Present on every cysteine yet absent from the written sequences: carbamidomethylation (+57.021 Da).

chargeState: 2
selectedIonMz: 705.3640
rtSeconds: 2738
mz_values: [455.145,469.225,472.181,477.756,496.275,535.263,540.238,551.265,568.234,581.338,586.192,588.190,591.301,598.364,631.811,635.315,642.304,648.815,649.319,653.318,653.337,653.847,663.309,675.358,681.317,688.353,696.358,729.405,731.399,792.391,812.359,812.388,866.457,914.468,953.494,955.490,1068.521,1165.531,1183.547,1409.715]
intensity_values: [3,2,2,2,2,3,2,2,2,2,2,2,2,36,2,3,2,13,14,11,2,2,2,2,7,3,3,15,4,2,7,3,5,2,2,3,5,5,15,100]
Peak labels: y5 (598.364), y6 (729.405), y7 (866.457), y8 (953.494), y9 (1068.521), y10 (1183.547), y11^2+ (648.815), b6 (681.317), b7 (812.359), y5-NH3 (581.338), y10-H2O (1165.531), b6-H2O (663.309), a6 (653.318), prec-H2O^2+ (696.358), prec (1409.715), y11^2+ isotope (649.319)
Assignment: ILDDSHMPLVNR
How sure: 0.99
Competing matches: nothing close
Modifications: none | Chemical formula: C60H100N18O19S | Explained intensity: 82% | Bonds covered: 7 of 11 | Precursor neutral mass: 1408.713 Da | Residues whose order the peaks leave open: P8-R12

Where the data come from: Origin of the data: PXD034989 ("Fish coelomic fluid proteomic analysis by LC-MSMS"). Protein digestion was performed with trypsin. Tandem mass spectra were obtained on timsTOF Pro.